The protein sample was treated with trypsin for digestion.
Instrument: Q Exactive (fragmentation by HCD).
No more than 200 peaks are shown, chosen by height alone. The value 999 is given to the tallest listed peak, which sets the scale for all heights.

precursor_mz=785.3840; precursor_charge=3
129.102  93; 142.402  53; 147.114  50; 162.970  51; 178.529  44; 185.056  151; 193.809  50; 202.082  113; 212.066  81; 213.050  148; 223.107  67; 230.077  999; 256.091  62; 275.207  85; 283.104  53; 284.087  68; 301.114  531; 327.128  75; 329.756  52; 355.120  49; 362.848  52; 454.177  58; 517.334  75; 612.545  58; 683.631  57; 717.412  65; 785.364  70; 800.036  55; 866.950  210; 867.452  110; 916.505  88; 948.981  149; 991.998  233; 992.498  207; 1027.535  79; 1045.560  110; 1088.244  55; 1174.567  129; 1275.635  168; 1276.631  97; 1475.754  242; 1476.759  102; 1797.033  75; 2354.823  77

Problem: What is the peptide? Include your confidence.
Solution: DNAASYSGISLTEEAQAEEIKK (prob. 99%)

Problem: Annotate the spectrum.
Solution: 147.114 = y(1)+; 275.207 = y(2)+; 517.334 = y(4)+; 717.412 = y(6)+; 916.505 = y(8)+; 1045.560 = y(9)+; 1275.635 = y(11)+; 1475.754 = y(13)+; 866.950 = y(16)++; 991.998 = y(18)++; 230.077 = b(2)+; 301.114 = b(3)+; 129.102 = y(1)-H2O+; 212.066 = b(2)-H2O+; 213.050 = b(2)-NH3+; 283.104 = b(3)-H2O+; 284.087 = b(3)-NH3+; 355.120 = b(4)-NH3+; 202.082 = a(2)+; 867.452 = y(16)++ M+1; 992.498 = y(18)++ M+1; 1276.631 = y(11)+ M+1; 1476.759 = y(13)+ M+1

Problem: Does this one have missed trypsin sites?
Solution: 1 skipped, after K21.

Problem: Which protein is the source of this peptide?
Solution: Uncharacterized protein (LOC112290514, A0A2K1JMS4), residues 110 to 131.

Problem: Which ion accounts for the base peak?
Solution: The ion at m/z 230.077 is b(2)+, corresponding to the first 2 residues (DN), charge 1+.

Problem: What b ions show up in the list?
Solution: b2 and b3.